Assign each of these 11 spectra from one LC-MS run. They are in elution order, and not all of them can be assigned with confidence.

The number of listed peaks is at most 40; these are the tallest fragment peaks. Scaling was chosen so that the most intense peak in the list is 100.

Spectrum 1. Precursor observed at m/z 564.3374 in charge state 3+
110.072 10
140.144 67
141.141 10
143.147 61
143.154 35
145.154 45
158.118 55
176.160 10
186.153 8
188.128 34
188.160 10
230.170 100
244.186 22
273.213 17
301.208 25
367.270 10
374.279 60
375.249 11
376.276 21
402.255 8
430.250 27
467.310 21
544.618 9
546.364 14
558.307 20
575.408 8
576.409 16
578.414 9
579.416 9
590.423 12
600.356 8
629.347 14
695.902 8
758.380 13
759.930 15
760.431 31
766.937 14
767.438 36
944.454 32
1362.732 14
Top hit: not identified
Observed mass: 1689.990 Da

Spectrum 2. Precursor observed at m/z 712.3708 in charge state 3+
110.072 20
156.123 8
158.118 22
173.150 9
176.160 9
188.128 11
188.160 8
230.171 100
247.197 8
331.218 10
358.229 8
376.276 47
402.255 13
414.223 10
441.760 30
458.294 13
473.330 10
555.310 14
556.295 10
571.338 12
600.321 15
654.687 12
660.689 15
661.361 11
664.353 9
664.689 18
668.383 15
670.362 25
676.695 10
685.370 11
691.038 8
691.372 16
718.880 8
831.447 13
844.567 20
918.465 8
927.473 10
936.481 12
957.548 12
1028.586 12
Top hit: [TMT6plex]-TAM[Oxidation]DNSEIAGEK[TMT6plex]K[TMT6plex] and a calcium ion in place of two protons (+37.947 Da), position not fixed by the fragments (strong)
Observed mass: 2134.091 Da
Annotated peaks: y1+ +K[TMT6plex] (376.276), y4+ +GE[Cation:Ca]K[TMT6plex] (957.548), y5+ +A (1028.586), y6++ +I (571.338), b1+ +[TMT6plex]-T (331.218), b2+ +A (402.255), y3-H2O++ (441.760), b4-CH4SO+ (600.321), p-CH4SO+++ (691.038), whole tag (230.171), p-CH4SO+++ isotope (691.372)

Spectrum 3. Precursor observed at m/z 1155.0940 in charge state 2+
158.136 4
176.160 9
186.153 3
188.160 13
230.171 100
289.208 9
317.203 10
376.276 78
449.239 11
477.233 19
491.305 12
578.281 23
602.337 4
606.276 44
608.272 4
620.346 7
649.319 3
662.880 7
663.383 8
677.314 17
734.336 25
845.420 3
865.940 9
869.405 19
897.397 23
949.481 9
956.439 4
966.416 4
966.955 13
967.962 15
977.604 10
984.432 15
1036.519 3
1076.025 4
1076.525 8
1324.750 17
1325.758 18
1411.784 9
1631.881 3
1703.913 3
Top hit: [TMT6plex]-SC[Carbamidomethyl]EAGYSPSYK[TMT6plex]EDK[TMT6plex] via the M+1 peak (very strong)
Observed mass: 2308.173 Da (M+1 peak)
Annotated peaks: y1+ +K[TMT6plex] (376.276), y2+ +D (491.305), y3+ +E (620.346), y4+ +K[TMT6plex] (977.604), y7+ +PSY (1324.750), y7++ (662.880), y8+ +S (1411.784), y10+ +GY (1631.881), b1+ +[TMT6plex]-S (317.203), b2+ +C[Carbamidomethyl] (477.233), b3+ +E (606.276), b4+ +A (677.314), b5+ +G (734.336), b6+ +Y (897.397), b7+ +S (984.432), b13++ (966.955), y3-H2O+ (602.337), b7-H2O+ (966.416), a1+ (289.208), a2+ (449.239), a3+ (578.281), a4+ (649.319), a6+ (869.405), a7+ (956.439), internal PSYK[TMT6plex]ED (949.481), whole tag (230.171), y7++ isotope (663.383), y7+ isotope (1325.758)

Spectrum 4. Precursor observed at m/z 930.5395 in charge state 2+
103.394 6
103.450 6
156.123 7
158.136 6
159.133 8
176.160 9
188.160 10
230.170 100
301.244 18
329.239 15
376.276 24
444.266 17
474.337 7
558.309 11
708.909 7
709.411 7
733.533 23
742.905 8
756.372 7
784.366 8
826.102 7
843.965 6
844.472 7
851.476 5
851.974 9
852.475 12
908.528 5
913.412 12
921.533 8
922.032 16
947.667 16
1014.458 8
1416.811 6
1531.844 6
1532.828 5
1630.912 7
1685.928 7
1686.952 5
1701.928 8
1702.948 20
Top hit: [TMT6plex]-VDD[Dehydrated]NEETIK[TMT6plex]K[TMT6plex] (moderate) or [TMT6plex]-VDDNE[Dehydrated]ETIK[TMT6plex]K[TMT6plex] (very weak)
The doubt is over which residue is modified.
Observed mass: 1859.064 Da
Annotated peaks (best match): y1+ +K[TMT6plex] (376.276), y2+ +K[TMT6plex] (733.533), y4+ +TI (947.667), y8+ (1416.811), y8++ (708.909), y9+ +D (1531.844), b1+ +[TMT6plex]-V (329.239), b2+ +D (444.266), b5+ +D[Dehydrated]NE (784.366), b6+ +E (913.412), b7+ +T (1014.458), b9++ +IK[TMT6plex] (742.905), a1+ (301.244), a5+ (756.372), p-H2O++ (921.533), p-NH3++ (922.032), whole tag (230.170), y8++ isotope (709.411)

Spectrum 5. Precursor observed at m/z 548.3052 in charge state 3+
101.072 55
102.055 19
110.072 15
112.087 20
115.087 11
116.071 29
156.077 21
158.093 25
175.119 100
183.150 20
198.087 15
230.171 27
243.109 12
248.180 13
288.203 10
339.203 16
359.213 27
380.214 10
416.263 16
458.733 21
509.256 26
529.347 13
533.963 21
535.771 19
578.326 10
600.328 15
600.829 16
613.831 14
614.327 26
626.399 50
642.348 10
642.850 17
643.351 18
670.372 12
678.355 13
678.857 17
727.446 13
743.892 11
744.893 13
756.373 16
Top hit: [TMT6plex]-EEREE[Methyl]TPIQLR (weak) or [TMT6plex]-EERE[Methyl]ETPIQLR (very weak) or [TMT6plex]-EE[Methyl]REETPIQLR (very weak)
The doubt is over which residue is modified.
Observed mass: 1641.894 Da
Annotated peaks (best match): y1+ +R (175.119), y2+ +L (288.203), y3+ +Q (416.263), y4+ +I (529.347), y5+ +P (626.399), y6+ +T (727.446), y9++ +REE[Methyl] (578.326), y10++ +E (642.850), b1+ +[TMT6plex]-E (359.213), b5++ (458.733), b6++ +T (509.256), b8++ +PI (614.327), b9++ +Q (678.355), y1-NH3+ (158.093), b4-NH3+ (756.373), internal PIQ (339.203), imm Q (101.072), imm E (102.055), imm R-NH3 (112.087), whole tag (230.171), y10++ isotope (643.351), b9++ isotope (678.857)

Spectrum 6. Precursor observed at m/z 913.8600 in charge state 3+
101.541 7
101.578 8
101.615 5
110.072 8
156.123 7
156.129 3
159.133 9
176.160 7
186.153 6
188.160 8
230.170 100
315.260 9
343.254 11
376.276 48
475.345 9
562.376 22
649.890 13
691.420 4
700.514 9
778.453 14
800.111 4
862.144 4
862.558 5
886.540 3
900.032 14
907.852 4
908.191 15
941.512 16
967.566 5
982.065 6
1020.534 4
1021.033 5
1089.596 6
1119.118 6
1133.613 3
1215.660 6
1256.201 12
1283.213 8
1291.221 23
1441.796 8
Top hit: [TMT6plex]-LK[TMT6plex]GTED[Dehydrated]EVEK[TMT6plex]YSESVK[TMT6plex] (moderate) or [TMT6plex]-LK[TMT6plex]GT[Dehydrated]EDEVEK[TMT6plex]YSESVK[TMT6plex] (very weak)
The doubt is over which residue is modified.
Observed mass: 2738.558 Da
Annotated peaks (best match): y1+ +K[TMT6plex] (376.276), y2+ +V (475.345), y3+ +S (562.376), y4+ +E (691.420), y5+ +S (778.453), y6+ +Y (941.512), y7++ +K[TMT6plex] (649.890), y14++ (1020.534), b1+ +[TMT6plex]-L (343.254), b2+ +K[TMT6plex] (700.514), b9+ (1441.796), b10++ +K[TMT6plex] (900.032), b13++ +YSE (1089.596), a1+ (315.260), p-H2O+++ (907.852), p-NH3+++ (908.191), whole tag (230.170), y14++ isotope (1021.033)

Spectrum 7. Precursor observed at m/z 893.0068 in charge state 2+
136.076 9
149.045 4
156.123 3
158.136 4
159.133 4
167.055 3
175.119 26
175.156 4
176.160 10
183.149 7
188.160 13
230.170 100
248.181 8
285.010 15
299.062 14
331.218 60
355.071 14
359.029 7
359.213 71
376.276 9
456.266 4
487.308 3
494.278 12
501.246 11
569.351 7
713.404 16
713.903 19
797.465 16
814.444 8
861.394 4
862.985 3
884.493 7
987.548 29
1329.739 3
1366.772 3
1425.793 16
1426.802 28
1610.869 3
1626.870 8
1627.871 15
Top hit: [TMT6plex]-EPLIDK[TMT6plex]EYYR via the M+1 peak (very strong)
Observed mass: 1783.999 Da (M+1 peak)
Annotated peaks: y1+ +R (175.119), y3+ +YY (501.246), y5+ +K[TMT6plex]E (987.548), y5++ (494.278), y9+ (1425.793), y9++ (713.404), b1+ +[TMT6plex]-E (359.213), b2+ +P (456.266), b3+ +L (569.351), b5+ +ID (797.465), a1+ (331.218), internal K[TMT6plex]E (487.308), imm Y (136.076), whole tag (230.170), y9++ isotope (713.903), y9+ isotope (1426.802)

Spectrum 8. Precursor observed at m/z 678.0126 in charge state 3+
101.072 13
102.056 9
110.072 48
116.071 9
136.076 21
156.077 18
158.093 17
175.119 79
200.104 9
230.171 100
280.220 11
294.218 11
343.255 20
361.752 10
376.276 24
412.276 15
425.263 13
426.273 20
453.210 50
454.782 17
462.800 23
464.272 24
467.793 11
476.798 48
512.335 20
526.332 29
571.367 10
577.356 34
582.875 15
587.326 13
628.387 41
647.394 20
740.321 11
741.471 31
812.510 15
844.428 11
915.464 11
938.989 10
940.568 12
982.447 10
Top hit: [TMT6plex]-LVEGLAQVPQGHC[Carbamidomethyl]EEH (moderate)
Observed mass: 2031.016 Da
Annotated peaks: y1+ +H (156.077), b1+ +[TMT6plex]-L (343.255), b3+ +VE (571.367), b4+ +G (628.387), b5+ +L (741.471), b6+ +A (812.510), b7+ +Q (940.568), imm Q (101.072), imm E (102.056), imm H (110.072), whole tag (230.171)

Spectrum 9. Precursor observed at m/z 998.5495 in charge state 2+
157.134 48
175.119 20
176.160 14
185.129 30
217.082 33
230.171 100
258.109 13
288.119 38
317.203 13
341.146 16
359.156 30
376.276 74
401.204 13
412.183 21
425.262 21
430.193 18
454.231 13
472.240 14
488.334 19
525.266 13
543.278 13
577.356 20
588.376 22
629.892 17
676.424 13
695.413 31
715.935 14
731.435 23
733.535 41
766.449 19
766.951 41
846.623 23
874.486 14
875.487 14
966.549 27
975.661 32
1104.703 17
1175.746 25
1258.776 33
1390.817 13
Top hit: AITDAAMM[Oxidation]AEELK[TMT6plex]K[TMT6plex] (moderate) or AITDAAM[Oxidation]MAEELK[TMT6plex]K[TMT6plex] (very weak)
The doubt is over which residue is modified.
Observed mass: 1995.084 Da
Annotated peaks (best match): y1+ +K[TMT6plex] (376.276), y2+ +K[TMT6plex] (733.535), y3+ +L (846.623), y4+ +E (975.661), y5+ +E (1104.703), y6+ +A (1175.746), b2+ +AI (185.129), b4+ +TD (401.204), b5+ +A (472.240), b6+ +A (543.278), y7-CH4SO+ (1258.776), b5-H2O+ (454.231), b6-H2O+ (525.266), a2+ (157.134), p-CH4SO++ (966.549), internal DAA (258.109), internal TDA (288.119), internal TDAA (359.156), whole tag (230.171)

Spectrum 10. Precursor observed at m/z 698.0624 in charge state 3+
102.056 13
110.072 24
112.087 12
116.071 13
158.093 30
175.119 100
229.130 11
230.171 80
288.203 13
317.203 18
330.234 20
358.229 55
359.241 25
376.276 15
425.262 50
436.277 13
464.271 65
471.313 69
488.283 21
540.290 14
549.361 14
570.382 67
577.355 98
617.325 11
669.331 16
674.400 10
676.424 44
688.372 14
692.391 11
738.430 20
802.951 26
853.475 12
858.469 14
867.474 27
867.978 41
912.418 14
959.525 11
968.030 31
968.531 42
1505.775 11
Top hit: [TMT6plex]-QLVPVRD[Dehydrated]QSLQEELAR (moderate) or [TMT6plex]-QLVPVRDQS[Dehydrated]LQEELAR (very weak)
The doubt is over which residue is modified.
Observed mass: 2091.165 Da
Annotated peaks (best match): y1+ +R (175.119), y3+ +LA (359.241), y4+ +E (488.283), y5+ +E (617.325), y7+ +LQ (858.469), y15++ (867.978), b1+ +[TMT6plex]-Q (358.229), b2+ +L (471.313), b3+ +V (570.382), b10++ (674.400), b11++ +Q (738.430), b12++ +E (802.951), b13++ +E (867.474), b15++ +LA (959.525), y1-NH3+ (158.093), y2-NH3+ (229.130), y13-NH3+ (1505.775), a1+ (330.234), p-NH3+++ (692.391), imm E (102.056), imm R-NH3 (112.087), whole tag (230.171)

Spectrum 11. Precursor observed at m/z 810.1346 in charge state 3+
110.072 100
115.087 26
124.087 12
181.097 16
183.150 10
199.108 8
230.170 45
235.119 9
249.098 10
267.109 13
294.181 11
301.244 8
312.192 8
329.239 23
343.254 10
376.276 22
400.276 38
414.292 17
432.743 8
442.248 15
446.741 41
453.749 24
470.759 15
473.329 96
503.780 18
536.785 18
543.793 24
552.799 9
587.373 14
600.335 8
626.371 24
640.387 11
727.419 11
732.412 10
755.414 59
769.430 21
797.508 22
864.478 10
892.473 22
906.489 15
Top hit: [TMT6plex]-VAPEE[Methyl]HPTLLTEAPLNPK[TMT6plex] (weak) or [TMT6plex]-VAPE[Methyl]EHPTLLTEAPLNPK[TMT6plex] (very weak) or [TMT6plex]-VAPEEHPTLLTE[Methyl]APLNPK[TMT6plex] (very weak)
The doubt is over which residue is modified.
Observed mass: 2427.382 Da
Annotated peaks (best match): y1+ +K[TMT6plex] (376.276), y2+ +P (473.329), y3+ +N (587.373), y5+ +PL (797.508), b1+ +[TMT6plex]-V (329.239), b2+ +A (400.276), b4+ +PE (626.371), b5+ +E[Methyl] (769.430), b6+ +H (906.489), b6++ (453.749), b8++ +PT (552.799), b8-H2O++ (543.793), b9-H2O++ (600.335), a1+ (301.244), internal PT-H2O (181.097), internal PT (199.108), internal HP (235.119), internal PTL-H2O (294.181), internal PTL (312.192), imm H (110.072), whole tag (230.170)

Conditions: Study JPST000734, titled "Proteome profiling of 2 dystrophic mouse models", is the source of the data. Sample from Mus musculus. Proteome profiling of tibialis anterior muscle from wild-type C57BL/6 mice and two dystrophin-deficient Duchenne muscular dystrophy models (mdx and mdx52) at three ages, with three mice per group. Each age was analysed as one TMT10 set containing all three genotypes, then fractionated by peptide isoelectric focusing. The sample: strain: C57BL/6 background; material: tibialis anterior muscle; health: mixed: healthy and Duchenne muscular dystrophy models; time: 16 weeks of age; multiplexed genotypes: wild type, mdx, mdx52 (3 mice each); fraction: IEF fraction 62. The proteins were cleaved with trypsin. How were the spectra acquired? On Q Exactive, using HCD.